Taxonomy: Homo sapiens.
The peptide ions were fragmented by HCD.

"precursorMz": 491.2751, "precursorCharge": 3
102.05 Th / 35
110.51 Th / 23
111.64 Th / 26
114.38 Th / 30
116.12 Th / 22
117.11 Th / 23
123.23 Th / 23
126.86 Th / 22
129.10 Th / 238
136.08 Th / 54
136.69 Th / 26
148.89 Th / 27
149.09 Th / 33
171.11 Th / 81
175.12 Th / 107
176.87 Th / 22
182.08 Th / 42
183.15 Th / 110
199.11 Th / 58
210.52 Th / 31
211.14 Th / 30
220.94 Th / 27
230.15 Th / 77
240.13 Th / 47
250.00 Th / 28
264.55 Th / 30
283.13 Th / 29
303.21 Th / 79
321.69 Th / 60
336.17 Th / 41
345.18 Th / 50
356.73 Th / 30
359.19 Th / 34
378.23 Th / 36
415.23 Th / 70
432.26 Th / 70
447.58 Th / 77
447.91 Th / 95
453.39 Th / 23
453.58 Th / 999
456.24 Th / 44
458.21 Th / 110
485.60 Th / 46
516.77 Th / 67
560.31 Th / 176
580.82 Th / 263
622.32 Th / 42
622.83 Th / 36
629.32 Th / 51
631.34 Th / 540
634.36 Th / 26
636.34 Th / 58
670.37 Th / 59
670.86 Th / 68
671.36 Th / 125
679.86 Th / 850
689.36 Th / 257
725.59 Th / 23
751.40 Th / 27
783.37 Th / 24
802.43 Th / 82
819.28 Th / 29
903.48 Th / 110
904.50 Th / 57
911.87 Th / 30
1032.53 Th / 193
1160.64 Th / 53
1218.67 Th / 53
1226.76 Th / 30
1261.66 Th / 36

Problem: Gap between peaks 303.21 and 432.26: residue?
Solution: The two peaks differ by 129.05; this matches glutamate (E), residue mass 129.04.

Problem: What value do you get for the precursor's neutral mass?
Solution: Subtract 1.00728 from the m/z and multiply the result by 3: 1470.803 Da.

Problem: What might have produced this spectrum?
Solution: LPTKETIEQEKR (confidence 0.99)

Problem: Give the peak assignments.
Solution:
  102.05 Imm-E
  171.11 int. PT-CO
  175.12 y1
  183.15 a2
  199.11 int. PT
  211.14 b2
  230.15 int. TK
  303.21 y2
  336.17 y5-H2O(2+)
  345.18 y5(2+)
  415.23 y3-NH3
  432.26 y3
  453.58 y11(3+)
  456.24 int. PTKE
  485.60 prec-NH3(3+)
  516.77 y8(2+)
  560.31 y4
  580.82 y9(2+)
  631.34 y10(2+)
  670.37 b6
  670.86 y11-H2O(2+)
  679.86 y11(2+)
  689.36 y5
  802.43 y6
  903.48 y7
  1032.53 y8
  1261.66 y10